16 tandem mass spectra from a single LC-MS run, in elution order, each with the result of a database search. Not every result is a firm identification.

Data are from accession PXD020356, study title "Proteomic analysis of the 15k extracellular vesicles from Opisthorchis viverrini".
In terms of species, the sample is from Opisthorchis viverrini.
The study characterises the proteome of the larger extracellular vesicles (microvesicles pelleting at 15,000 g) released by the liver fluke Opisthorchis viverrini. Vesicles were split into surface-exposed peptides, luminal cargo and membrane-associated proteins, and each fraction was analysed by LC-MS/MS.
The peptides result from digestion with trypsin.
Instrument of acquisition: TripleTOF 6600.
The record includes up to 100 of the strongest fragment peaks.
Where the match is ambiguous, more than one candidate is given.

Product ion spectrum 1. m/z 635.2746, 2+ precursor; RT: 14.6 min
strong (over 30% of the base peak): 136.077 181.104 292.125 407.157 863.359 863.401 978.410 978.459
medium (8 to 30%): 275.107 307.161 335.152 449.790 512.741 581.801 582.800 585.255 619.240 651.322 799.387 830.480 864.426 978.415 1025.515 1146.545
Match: YQDPDTEVM[+15.9949]R
Certainty: 90%
Other contenders: none
Stretches of unproven order: Y1-Q2, P4-D5, T6-R10
Fragment annotation: {"b3+": 407.157, "y7+": 863.401, "b2+": 292.125, "imm Y": 136.077, "b2-NH3+": 275.107, "b5+": 619.240, "y5+": 651.322, "y8+": 978.415}

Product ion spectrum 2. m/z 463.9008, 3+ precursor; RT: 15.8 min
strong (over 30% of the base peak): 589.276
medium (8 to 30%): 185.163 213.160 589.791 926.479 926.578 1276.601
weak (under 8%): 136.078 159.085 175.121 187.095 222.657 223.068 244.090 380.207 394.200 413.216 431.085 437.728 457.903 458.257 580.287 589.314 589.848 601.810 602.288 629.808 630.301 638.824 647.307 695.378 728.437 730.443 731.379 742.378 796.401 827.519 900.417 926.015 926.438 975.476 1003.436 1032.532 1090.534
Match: LVSDTDEADLRR
Certainty: 99%
Other contenders: none
Stretches of unproven order: E7-D9, L10-R11
Fragment annotation: {"y10++": 589.276, "a2+": 185.163, "y11+": 1276.601, "b2+": 213.160, "y8+": 975.476, "y9+": 1090.534, "p-H2O+++": 457.903, "y11-NH3++": 630.301, "y3++": 222.657, "y6++": 380.207, "y7++": 437.728, "y1+": 175.121, "y11-H2O++": 629.808, "y6-NH3+": 742.378}

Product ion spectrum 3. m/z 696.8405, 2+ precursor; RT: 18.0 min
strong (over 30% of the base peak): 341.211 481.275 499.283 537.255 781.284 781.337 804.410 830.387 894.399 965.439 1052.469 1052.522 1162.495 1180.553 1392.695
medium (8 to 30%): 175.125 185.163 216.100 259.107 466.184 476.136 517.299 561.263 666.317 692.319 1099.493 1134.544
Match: IVQSALDEAM[+15.9949]GSR
Certainty: 90%
Other contenders: none
Stretches of unproven order: I1-Q3, L6-R13
Fragment annotation: {"y8+": 894.399, "y10+": 1052.469, "b5+": 499.283, "b5-H2O+": 481.275, "y9+": 965.439, "a2+": 185.163}

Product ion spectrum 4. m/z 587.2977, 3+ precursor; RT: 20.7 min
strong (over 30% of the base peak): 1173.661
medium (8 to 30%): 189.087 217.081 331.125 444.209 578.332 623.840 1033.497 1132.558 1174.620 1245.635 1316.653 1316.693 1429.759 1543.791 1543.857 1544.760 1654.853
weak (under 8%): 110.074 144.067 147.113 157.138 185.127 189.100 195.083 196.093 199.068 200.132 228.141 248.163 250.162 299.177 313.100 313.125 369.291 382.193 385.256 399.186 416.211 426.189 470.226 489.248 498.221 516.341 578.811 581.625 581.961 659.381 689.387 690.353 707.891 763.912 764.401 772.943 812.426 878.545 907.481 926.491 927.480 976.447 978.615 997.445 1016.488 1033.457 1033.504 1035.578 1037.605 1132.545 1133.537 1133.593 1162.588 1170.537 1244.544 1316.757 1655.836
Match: DTNLALVGSEEDRNVK
Certainty: 99%
Other contenders: none
Stretches of unproven order: D1-T2, G8-D12, R13-V15
Fragment annotation: {"y14+": 1543.791, "y13+": 1429.759, "y12+": 1316.693, "y11+": 1245.635, "y10+": 1132.558, "b3+": 331.125, "b4+": 444.209, "y9+": 1033.497, "a2+": 189.087, "b2+": 217.081, "p-NH3+++ isotope": 581.961, "b2-H2O+": 199.068, "p-NH3+++": 581.625, "b5-NH3+": 498.221, "a4+": 416.211, "b12+": 1244.544, "y1+": 147.113}

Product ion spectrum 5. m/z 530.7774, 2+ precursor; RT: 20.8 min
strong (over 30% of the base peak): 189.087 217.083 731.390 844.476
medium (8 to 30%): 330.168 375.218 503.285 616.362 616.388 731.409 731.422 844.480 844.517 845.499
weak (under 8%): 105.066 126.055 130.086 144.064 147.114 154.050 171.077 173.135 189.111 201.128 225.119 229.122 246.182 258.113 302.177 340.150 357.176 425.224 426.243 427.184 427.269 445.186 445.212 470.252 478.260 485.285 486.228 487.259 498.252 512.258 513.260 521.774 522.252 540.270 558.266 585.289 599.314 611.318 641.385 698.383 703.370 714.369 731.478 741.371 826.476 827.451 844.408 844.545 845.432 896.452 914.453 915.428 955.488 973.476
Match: SEIDLQEVK
Certainty: 99%
Other contenders: none
Stretches of unproven order: none
Fragment annotation: {"y7+": 844.476, "b2+": 217.083, "y6+": 731.390, "a2+": 189.087, "y4+": 503.285, "y5+": 616.362, "b3+": 330.168, "y3+": 375.218, "p-H2O++": 521.774, "y1+": 147.114, "y2+": 246.182, "b4+": 445.186, "internal DLQ": 357.176, "b5+": 558.266, "y1-NH3+": 130.086, "y8-H2O++": 478.260, "y7-NH3+": 827.451, "b8+": 914.453, "a3+": 302.177, "y6-NH3+": 714.369, "y7-H2O+": 826.476, "b5-H2O+": 540.270, "b8-H2O+": 896.452, "b4-H2O+": 427.184, "y8++": 487.259}

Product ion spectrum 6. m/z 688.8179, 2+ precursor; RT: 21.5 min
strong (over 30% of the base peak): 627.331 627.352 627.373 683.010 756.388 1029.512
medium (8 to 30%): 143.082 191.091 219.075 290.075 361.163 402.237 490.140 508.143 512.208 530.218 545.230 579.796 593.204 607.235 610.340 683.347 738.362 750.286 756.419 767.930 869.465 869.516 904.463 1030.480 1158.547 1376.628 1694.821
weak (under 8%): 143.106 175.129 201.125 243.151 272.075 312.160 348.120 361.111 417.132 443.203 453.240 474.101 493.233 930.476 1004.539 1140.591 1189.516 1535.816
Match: SMEC[+57.0215]LEPGANIR
Certainty: 90%
Other contenders: none
Stretches of unproven order: S1-M2, P7-A9, N10-R12
Fragment annotation: {"y6+": 627.352, "y9+": 1029.512, "y7+": 756.388, "b6+": 750.286, "b2+": 219.075, "y8+": 869.465, "y10+": 1158.547, "b4+": 508.143, "y3+": 402.237, "y6-NH3+": 610.340, "b4-H2O+": 490.140, "internal PGANI": 453.240, "b3+": 348.120}

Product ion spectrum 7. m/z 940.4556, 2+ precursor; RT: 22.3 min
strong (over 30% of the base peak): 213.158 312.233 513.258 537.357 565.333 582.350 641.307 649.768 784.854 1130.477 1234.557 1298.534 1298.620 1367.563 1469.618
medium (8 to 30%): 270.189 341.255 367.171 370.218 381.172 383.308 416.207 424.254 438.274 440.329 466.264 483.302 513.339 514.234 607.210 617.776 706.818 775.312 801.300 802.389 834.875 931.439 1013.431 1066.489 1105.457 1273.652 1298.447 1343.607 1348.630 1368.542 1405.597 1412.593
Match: VLVVGNPANTNC[+57.0215]LM[+15.9949]M[+15.9949]SK
Certainty: 90%
Other contenders: none
Stretches of unproven order: V1-L2, P7-A8, N9-C12, L13-K17
Fragment annotation: {"y11+": 1298.534, "b6-NH3+": 565.333, "y13+": 1469.618, "b6+": 582.350, "y11-CH4SO+": 1234.557, "y14++": 784.854, "b2+": 213.158, "y5+": 641.307, "y11++": 649.768, "b3+": 312.233, "y9+": 1130.477, "p-H2O++": 931.439, "y12+": 1412.593}

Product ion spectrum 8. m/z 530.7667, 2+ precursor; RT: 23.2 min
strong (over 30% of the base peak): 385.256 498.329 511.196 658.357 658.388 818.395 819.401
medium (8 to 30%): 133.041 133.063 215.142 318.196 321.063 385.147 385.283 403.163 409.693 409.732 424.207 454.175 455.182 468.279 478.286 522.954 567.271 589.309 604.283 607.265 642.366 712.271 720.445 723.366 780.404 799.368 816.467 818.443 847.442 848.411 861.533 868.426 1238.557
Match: ELC[+57.0215]C[+57.0215]IPLR
Certainty: 75%
Other contenders: none
Fragment annotation: {"y3+": 385.256, "y5+": 658.357, "y6+": 818.395, "b3-H2O+": 385.147, "a2+": 215.142, "b3+": 403.163}

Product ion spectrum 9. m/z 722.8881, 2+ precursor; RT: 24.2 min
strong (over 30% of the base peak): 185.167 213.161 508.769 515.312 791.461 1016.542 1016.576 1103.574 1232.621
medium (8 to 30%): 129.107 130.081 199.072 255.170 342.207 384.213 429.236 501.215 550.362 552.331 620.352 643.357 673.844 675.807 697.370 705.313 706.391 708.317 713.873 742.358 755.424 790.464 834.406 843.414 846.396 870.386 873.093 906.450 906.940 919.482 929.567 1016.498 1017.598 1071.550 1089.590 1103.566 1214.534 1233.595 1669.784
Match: VLESPEFQPSIAK
Certainty: 90%
Other contenders: none
Stretches of unproven order: V1-L2, E6-Q8, P9-K13
Fragment annotation: {"y9+": 1016.542, "y11+": 1232.621, "a2+": 185.167, "b2+": 213.161, "y5+": 515.312, "y10+": 1103.574, "y9++": 508.769, "y8+": 919.482, "b4+": 429.236, "b3+": 342.207, "p-H2O++": 713.873}

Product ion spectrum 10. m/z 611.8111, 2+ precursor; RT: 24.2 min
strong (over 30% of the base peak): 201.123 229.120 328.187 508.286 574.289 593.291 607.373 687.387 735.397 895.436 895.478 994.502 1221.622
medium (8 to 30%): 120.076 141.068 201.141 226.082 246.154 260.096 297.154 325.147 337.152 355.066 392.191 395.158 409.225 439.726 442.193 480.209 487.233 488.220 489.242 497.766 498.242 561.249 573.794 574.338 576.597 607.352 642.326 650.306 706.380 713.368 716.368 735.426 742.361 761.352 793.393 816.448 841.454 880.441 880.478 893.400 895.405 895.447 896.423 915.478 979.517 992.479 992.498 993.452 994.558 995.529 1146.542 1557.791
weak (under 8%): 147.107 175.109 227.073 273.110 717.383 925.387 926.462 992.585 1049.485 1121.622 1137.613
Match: DIVC[+57.0215]QVVYAR
Certainty: 99%
Other contenders: none
Stretches of unproven order: D1-I2, A9-R10
Fragment annotation: {"b2+": 229.120, "a2+": 201.123, "b3+": 328.187, "y4+": 508.286, "y8+": 994.502, "y8++": 497.766, "y7+": 895.447, "y5+": 607.352, "y6+": 735.426, "y3+": 409.225, "y2+": 246.154, "internal VC[+57.0215]QV": 487.233, "y3-NH3+": 392.191, "y8-NH3++": 489.242, "b4+": 488.220}

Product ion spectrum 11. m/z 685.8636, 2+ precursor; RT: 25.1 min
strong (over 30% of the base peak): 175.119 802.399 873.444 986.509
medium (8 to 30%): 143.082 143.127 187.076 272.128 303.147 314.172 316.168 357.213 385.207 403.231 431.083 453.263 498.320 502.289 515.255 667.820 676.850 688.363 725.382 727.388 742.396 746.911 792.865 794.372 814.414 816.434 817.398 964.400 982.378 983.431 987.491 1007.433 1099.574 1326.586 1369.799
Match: AAELLANDGIEVR
Certainty: 99%
Other contenders: none
Stretches of unproven order: D8-I10, E11-V12
Fragment annotation: {"y8+": 873.444, "y9+": 986.509, "y7+": 802.399, "y1+": 175.119, "b3+": 272.128, "y3+": 403.231, "b2+": 143.082, "b4+": 385.207, "p-H2O++": 676.850, "y6+": 688.363, "internal AEL": 314.172, "a4+": 357.213}

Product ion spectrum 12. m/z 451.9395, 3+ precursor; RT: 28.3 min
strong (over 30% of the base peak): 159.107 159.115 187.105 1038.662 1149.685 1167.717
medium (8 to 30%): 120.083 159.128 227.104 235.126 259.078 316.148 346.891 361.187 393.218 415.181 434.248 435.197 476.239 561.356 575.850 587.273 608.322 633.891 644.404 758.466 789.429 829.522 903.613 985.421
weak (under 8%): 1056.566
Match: SVEPLALEVLKR
Certainty: 90%
Other contenders: none
Stretches of unproven order: P4-L7, E8-R12
Fragment annotation: {"y9+": 1038.662, "y10+": 1167.717, "b2+": 187.105, "a2+": 159.115, "y10-H2O+": 1149.685, "y5+": 644.404, "y9+++": 346.891, "y10-NH3++": 575.850, "b3+": 316.148, "internal EP": 227.104, "y11++": 633.891}

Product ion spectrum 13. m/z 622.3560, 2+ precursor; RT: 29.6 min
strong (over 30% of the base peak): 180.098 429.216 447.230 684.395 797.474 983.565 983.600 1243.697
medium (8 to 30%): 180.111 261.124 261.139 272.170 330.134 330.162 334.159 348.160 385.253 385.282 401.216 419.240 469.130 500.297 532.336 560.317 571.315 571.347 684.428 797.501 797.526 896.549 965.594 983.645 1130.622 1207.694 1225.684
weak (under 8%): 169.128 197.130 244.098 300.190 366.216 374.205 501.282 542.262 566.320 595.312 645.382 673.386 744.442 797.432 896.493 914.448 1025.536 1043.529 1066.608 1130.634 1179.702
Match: IM[+15.9949]SVILADLPR
Certainty: 99%
Other contenders: none
Stretches of unproven order: P10-R11
Fragment annotation: {"y9+": 983.600, "y6+": 684.395, "p+": 1243.697, "b4-H2O+": 429.216, "b4+": 447.230, "y7+": 797.501, "b2+": 261.124, "y8+": 896.549, "y5+": 571.315, "b3+": 348.160, "y3+": 385.253, "y10+": 1130.622, "y9-H2O+": 965.594, "b5+": 560.317, "y2+": 272.170, "b6+": 673.386, "internal SVI": 300.190, "b7+": 744.442}

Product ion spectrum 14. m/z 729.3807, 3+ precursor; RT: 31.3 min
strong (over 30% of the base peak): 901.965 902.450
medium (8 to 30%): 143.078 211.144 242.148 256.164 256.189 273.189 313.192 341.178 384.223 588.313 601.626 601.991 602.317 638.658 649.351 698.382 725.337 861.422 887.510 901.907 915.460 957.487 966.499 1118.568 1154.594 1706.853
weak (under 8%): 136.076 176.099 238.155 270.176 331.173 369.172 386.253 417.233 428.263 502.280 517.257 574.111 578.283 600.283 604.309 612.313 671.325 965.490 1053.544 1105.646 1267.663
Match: AALQPYFQLTQSIHAGDLGR
Certainty: 90%
Other contenders: none
Stretches of unproven order: A1-L3, P5-F7, Q11-H14, A15-R20
Fragment annotation: {"y16++": 901.965, "b8-NH3+": 902.450, "y11+": 1154.594, "internal LQ": 242.148, "b3+": 256.164, "y13++": 698.382, "y17-NH3++": 957.487, "y6+": 588.313, "b4+": 384.223, "imm Y": 136.076, "b3-H2O+": 238.155, "y10+": 1053.544, "y12+": 1267.663}

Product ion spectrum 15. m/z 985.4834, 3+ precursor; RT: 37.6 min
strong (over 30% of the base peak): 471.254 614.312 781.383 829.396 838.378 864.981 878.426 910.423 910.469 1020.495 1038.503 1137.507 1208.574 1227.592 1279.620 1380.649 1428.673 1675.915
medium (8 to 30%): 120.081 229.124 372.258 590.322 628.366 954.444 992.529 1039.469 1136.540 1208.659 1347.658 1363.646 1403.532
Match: KLSDALEQENVEAFTAAVQEYDNITR
Certainty: 90%
Other contenders: none
Stretches of unproven order: K1-L6, E7-V11, E12-F14, A17-Q19, Y21-R26
Fragment annotation: {"y7+": 910.423, "y6+": 781.383, "y10+": 1208.574, "y11+": 1279.620, "b15-H2O++": 829.396, "b11++": 614.312, "y12+": 1380.649, "imm F": 120.081, "b6+": 628.366, "y12-NH3+": 1363.646}

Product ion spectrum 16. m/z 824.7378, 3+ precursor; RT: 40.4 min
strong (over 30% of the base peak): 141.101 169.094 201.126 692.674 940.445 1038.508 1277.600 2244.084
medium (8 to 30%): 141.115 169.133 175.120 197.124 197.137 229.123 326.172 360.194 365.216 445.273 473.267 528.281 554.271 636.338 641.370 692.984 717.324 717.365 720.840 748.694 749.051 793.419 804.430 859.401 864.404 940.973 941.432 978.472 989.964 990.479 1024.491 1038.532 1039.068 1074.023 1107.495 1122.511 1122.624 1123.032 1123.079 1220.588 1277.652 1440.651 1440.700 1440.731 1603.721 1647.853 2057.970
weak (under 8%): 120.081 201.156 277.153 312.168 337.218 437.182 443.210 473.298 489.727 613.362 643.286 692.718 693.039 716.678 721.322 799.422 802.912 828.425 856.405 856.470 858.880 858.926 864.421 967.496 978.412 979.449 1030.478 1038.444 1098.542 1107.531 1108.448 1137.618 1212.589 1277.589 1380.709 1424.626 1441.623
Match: DIPAPVYLYYGLENFYQNHR
Certainty: 99%
Other contenders: none
Stretches of unproven order: D1-I2, F15-Y16, Q17-H19
Fragment annotation: {"a2+": 201.126, "y18+": 2244.084, "y14++": 940.445, "y16++": 1038.508, "y10+": 1277.600, "y12+": 1603.721, "y8+": 1107.495, "y11+": 1440.651, "y17++": 1074.023, "y16-H2O+": 2057.970, "internal PAPVYL": 641.370, "internal PAPV": 365.216, "y4+": 554.271, "y11++": 720.840, "internal PVY": 360.194, "y7+": 978.472, "internal PAPVY": 528.281, "internal PVYLY": 636.338, "b3+": 326.172, "y6+": 864.404, "y15++": 989.964, "y9+": 1220.588, "y1+": 175.120, "y13++": 858.926, "imm F": 120.081, "y7++": 489.727}